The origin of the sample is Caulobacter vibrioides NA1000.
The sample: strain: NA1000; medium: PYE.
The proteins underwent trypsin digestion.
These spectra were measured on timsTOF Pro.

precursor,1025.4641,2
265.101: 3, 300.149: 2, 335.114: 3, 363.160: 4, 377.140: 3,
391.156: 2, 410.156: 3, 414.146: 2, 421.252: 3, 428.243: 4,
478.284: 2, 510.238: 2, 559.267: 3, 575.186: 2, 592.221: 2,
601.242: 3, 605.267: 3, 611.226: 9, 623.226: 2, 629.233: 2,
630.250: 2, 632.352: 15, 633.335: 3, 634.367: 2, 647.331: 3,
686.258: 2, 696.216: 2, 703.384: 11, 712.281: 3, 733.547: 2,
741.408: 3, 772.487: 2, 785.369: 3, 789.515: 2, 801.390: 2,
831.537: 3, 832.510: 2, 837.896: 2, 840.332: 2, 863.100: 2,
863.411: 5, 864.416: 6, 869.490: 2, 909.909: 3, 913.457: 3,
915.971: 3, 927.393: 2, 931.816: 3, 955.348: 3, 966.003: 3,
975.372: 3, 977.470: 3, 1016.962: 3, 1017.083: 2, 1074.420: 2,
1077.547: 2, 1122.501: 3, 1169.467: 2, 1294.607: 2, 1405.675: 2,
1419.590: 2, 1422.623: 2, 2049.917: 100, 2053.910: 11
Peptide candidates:
1. FSC(cam)SFGATDTIC(cam)APGGVFR	firm
Elemental formula: C89H132N24O28S2; Calculated mass: 2048.9084 Da; Cleavages seen: 9 of 18; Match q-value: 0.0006; Source protein: Vitamin B12 receptor (CCNA_01826, A0A0H3C7I0); Protein's organism: Caulobacter vibrioides; Neutral mass: 2048.914 Da; Specificity: one end was not made by the enzyme; Order taken from the database: F1-F5, A7-D9, P14-G15, V17-R19
Ions assigned: 421.25 (y3) | 478.28 (y4) | 601.24 (a5) | 611.23 (b5-H2O) | 629.23 (b5) | 632.35 (y6) | 686.26 (b6) | 703.38 (y7) | 840.33 (b8-H2O) | 863.41 (y8) | 955.35 (b9-H2O) | 1016.96 (precursor-NH3^2) | 1074.42 (b10) | 1077.55 (y10) | 2049.92 (precursor)